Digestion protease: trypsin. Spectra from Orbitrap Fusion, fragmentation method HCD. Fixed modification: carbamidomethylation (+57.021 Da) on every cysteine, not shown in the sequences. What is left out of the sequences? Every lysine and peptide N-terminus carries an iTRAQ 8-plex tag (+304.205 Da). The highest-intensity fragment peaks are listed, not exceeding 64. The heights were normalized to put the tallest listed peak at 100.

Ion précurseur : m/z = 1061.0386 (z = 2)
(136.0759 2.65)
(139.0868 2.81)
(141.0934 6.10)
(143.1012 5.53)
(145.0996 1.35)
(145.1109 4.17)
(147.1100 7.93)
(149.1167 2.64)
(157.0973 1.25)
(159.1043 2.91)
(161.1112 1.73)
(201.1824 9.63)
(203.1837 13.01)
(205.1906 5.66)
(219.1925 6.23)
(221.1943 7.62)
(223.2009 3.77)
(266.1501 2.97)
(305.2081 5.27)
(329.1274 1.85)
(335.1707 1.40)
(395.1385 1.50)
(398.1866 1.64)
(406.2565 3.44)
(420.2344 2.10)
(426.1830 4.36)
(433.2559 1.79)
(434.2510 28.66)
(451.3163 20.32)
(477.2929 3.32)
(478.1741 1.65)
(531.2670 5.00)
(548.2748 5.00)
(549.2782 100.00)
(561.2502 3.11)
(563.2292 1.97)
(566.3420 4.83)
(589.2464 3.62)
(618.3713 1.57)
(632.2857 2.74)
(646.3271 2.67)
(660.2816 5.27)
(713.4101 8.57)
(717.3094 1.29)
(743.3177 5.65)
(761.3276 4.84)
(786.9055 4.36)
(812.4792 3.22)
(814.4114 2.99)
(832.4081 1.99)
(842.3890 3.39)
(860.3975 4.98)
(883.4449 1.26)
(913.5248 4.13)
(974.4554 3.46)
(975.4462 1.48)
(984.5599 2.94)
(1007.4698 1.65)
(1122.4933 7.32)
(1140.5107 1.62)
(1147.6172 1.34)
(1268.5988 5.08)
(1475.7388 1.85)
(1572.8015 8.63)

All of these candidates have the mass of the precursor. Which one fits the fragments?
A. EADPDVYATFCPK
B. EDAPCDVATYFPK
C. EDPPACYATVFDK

Select C (EDPPACYATVFDK). Matched fragment ions of the b and y series: 3 for A, 5 for B and 15 for C.

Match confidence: high
Marked peaks: 451.3163 -> y1; 566.3420 -> y2; 713.4101 -> y3; 812.4792 -> y4; 913.5248 -> y5; 984.5599 -> y6; 1147.6172 -> y7; 1475.7388 -> y10; 1572.8015 -> y11; 786.9055 -> y11 2+; 434.2510 -> b1; 549.2782 -> b2; 646.3271 -> b3; 814.4114 -> b5; 974.4554 -> b6; 531.2670 -> b2-H2O; 406.2565 -> a1; 266.1501 -> int(PPA); 329.1274 -> int(PAC); 395.1385 -> int(ACY); 563.2292 -> int(PACYA); 660.2816 -> int(PPACYA); 136.0759 -> immonium Y